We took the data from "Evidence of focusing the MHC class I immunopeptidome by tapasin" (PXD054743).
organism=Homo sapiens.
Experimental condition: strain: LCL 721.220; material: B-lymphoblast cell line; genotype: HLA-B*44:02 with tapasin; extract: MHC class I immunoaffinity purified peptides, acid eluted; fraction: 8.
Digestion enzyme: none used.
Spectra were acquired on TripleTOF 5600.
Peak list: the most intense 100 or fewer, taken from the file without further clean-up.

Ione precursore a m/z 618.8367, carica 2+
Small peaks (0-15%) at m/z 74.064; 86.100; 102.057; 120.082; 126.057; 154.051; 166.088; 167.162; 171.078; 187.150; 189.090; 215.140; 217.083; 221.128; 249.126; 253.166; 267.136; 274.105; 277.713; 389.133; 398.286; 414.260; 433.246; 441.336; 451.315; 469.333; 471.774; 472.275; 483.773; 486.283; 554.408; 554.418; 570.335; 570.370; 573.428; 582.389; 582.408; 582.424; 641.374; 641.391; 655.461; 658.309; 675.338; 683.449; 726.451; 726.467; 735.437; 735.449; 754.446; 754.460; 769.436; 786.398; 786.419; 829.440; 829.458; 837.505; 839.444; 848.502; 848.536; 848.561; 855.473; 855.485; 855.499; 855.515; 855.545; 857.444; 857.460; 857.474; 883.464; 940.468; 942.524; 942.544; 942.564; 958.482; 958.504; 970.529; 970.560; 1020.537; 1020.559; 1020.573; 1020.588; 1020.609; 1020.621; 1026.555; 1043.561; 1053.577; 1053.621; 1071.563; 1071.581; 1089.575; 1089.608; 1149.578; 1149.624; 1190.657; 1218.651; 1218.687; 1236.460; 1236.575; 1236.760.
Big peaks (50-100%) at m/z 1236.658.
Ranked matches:
1) SEGDLRKAITF (almost certain, 99%)
Mods: none | Molecular formula: C54H89N15O18 | Precursor mass error: +6.3 ppm | Share of listed intensity explained: 64% | Backbone bonds with an ion: 10 of 10 | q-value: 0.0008 | Species: Homo sapiens | Neutral mass: 1235.659 Da | Order not fixed by the main ion series: none
Marked peaks: 120.082: immonium F, 166.088: y1, 189.090: a2, 217.083: b2, 249.126: y2-18, 267.136: y2, 274.105: b3, 389.133: b4, 398.286: int(LRK), 433.246: y4-18, 658.309: b6, 735.449: y6, 786.398: b7, 829.458: a8, 839.444: b8-18, 848.536: y7, 857.444: b8, 942.544: a9, 970.529: b9, 1020.588: y9, 1053.577: b10-18, 1071.581: b10, 1149.624: y10, 1236.658: precursor